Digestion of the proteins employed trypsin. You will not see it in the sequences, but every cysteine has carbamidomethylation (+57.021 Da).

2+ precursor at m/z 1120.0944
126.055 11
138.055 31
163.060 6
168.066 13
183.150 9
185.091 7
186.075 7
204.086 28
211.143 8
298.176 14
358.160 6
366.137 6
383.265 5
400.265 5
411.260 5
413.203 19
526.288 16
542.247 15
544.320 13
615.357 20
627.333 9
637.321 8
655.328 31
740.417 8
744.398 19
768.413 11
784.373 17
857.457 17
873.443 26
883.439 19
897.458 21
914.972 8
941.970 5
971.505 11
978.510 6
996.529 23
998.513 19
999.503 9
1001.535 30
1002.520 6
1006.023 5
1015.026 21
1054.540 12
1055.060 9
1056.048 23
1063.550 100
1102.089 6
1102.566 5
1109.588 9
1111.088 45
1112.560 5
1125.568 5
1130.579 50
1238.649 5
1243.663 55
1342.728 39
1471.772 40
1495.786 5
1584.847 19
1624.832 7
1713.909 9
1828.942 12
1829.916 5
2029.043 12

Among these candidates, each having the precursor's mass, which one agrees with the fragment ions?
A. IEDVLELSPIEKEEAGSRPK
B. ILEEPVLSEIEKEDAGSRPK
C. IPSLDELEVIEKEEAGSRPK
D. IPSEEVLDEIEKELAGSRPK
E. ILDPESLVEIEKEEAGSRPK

It's C: IPSLDELEVIEKEEAGSRPK.

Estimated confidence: high, 99%
Fragment annotation: y(19)++ 1063.550, y(11) 1243.663, y(10) 1130.579, p-H2O++ 1111.088, y(13) 1471.772, y(12) 1342.728, b(6) 655.328, y(9) 1001.535, y(8) 873.443, b(9) 996.529, b(8) 897.458, y(18)++ 1015.026, y(6) 615.357, b(18)++ 998.513, y(14) 1584.847, int(PSLD) 413.203, y(7) 744.398, y(15)++ 857.457, b(5) 526.288, int(PSLDE) 542.247, b(3) 298.176, y(5) 544.320, y(18) 2029.043, y(19)-H2O++ 1054.540, y(16) 1828.942, b(7) 768.413, y(17)++ 971.505, a(2) 183.150, y(15) 1713.909, a(6) 627.333, y(16)++ 914.972, a(7) 740.417, b(2) 211.143, b(6)-H2O 637.321, int(PS) 185.091, b(14) 1624.832, b(9)-H2O 978.510, int(LDE) 358.160, y(18)-H2O++ 1006.023, b(4) 411.260, y(3) 400.265, y(10)-H2O 1112.560, a(4) 383.265, b(13) 1495.786, b(11) 1238.649